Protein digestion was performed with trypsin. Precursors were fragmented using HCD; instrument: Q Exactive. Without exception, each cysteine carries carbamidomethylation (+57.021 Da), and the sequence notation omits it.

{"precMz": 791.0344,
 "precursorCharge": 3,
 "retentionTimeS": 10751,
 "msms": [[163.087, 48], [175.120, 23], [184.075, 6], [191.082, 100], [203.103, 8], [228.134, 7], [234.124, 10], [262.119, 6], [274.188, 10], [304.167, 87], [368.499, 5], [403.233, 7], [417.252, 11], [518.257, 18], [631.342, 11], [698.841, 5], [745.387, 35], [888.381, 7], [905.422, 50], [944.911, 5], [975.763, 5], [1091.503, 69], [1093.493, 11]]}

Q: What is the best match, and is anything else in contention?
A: [Carbamyl]-FLLNFDDGDSIWCNLDEVR
Conf.: 90%

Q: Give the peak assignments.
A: a1+ 163.087 | y1+ 175.120 | b1+ 191.082 | internal LN 228.134 | internal NF-CO 234.124 | internal NF 262.119 | y2+ 274.188 | b2+ 304.167 | y3+ 403.233 | b3+ 417.252 | y4+ 518.257 | y5+ 631.342 | y6+ 745.387 | y7-NH3+ 888.381 | y7+ 905.422 | y8+ 1091.503

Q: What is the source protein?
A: Tudor domain-containing protein (NEMVEDRAFT_v1g248107, A7SYL7), residues 16 to 34.

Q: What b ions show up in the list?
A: b1, b2 and b3.

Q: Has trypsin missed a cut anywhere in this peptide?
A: None present.

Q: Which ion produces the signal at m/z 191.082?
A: The ion b1+ gives the peak at m/z 191.082; it corresponds to the first residue (F), charge 1+.